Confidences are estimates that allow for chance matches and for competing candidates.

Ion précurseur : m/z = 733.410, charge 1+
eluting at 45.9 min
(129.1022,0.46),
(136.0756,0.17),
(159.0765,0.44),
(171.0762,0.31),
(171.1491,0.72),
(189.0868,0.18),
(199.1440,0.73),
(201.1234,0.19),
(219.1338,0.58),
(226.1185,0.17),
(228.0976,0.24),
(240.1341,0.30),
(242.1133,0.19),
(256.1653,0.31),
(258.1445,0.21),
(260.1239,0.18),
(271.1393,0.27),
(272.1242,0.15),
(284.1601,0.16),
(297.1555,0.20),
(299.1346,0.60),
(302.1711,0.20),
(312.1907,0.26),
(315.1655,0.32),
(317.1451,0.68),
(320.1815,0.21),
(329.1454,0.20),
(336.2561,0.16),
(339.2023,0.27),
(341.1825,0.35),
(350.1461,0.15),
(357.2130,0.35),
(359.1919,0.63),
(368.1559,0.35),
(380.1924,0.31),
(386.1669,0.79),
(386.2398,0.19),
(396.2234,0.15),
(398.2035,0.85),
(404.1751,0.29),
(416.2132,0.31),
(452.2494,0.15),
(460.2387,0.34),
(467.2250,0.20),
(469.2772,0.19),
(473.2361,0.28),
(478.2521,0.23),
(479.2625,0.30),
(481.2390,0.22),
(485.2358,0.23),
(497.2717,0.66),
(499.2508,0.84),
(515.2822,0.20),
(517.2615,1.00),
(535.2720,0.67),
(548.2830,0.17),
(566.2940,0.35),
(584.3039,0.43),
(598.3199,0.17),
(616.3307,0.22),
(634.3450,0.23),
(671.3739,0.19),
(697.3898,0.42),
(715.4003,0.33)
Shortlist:
- VVGTGTSL - high, 99%
Formula: C31H56N8O12 | Theoretical neutral mass: 732.4018 Da | Bonds covered: 6 of 7 | Source protein: Dolichyl-diphosphooligosaccharide--protein glycosyltransferase subunit KCP2 (KRTCAP2, Q8N6L1) | Position in protein: 2-9 | Taxon: Homo sapiens | Observed mass: 732.403 Da
Peaks accounted for: [(517.26, "y6-H2O"), (199.14, "b2"), (171.15, "a2"), (317.15, "internal-GTGT"), (535.27, "y6"), (497.27, "b6-H2O"), (359.19, "y4-H2O"), (219.13, "y2"), (584.30, "b7-H2O"), (357.21, "b4"), (460.24, "y5-H2O"), (715.40, "precursor-H2O"), (315.17, "internal-VGTG"), (256.17, "b3"), (240.13, "internal-VGT-H2O"), (339.20, "b4-H2O"), (634.35, "y7"), (478.25, "y5"), (616.33, "y7-H2O"), (258.14, "internal-VGT"), (320.18, "y3"), (515.28, "b6"), (302.17, "y3-H2O"), (201.12, "y2-H2O"), (242.11, "internal-TGT-H2O"), (260.12, "internal-TGT"), (396.22, "b5-H2O")]

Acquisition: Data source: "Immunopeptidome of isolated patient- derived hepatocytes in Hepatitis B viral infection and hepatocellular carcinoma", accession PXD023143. The sample analysed here came from Homo sapiens. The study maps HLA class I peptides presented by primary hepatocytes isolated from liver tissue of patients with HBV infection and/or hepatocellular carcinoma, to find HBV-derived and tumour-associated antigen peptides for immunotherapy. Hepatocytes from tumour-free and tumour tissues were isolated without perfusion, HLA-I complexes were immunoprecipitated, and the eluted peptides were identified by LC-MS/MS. Sample details: extract: HLA-I bound peptides (immunoprecipitation). The analysis was done without digesting the sample with a protease. The instrument in this experiment was Orbitrap Fusion Lumos; ions were fragmented by HCD.